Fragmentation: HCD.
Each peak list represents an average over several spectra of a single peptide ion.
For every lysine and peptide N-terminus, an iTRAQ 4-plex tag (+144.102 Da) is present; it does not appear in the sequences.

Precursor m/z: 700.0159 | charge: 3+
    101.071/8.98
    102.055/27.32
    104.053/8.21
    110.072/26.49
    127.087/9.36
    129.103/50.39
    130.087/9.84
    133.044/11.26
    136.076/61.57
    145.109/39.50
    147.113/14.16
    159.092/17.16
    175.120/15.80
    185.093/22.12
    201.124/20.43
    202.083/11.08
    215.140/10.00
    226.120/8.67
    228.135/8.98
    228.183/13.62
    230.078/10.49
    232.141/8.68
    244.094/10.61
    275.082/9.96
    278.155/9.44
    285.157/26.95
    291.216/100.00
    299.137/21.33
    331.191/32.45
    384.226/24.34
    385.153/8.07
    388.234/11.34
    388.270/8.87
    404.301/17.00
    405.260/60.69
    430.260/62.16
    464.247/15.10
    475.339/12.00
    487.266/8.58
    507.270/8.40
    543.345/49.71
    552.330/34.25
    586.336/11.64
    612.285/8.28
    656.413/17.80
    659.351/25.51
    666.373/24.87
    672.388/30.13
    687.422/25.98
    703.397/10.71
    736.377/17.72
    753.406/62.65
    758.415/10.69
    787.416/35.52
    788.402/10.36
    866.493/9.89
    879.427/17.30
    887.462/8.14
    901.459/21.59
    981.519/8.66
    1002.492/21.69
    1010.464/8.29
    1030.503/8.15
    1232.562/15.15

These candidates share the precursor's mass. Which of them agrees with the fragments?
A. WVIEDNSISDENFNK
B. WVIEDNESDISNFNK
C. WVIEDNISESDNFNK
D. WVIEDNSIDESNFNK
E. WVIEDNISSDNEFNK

B; WVIEDNESDISNFNK. Looking at matched b and y ions, we get 10 for A, 15 for B, 10 for C, 11 for D and 9 for E.

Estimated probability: 0.99
Ion assignments:
291.216 y1
405.260 y2
552.330 y3
666.373 y4
753.406 y5
866.493 y6
981.519 y7
331.191 b1
430.260 b2
543.345 b3
672.388 b4
787.416 b5
901.459 b6
1030.503 b7
1232.562 b9
388.234 y2-NH3
736.377 y5-NH3
201.124 IS internal
202.083 SN internal
230.078 DN internal
244.094 NE internal
102.055 E immonium
159.092 W immonium
145.109 cleaved tag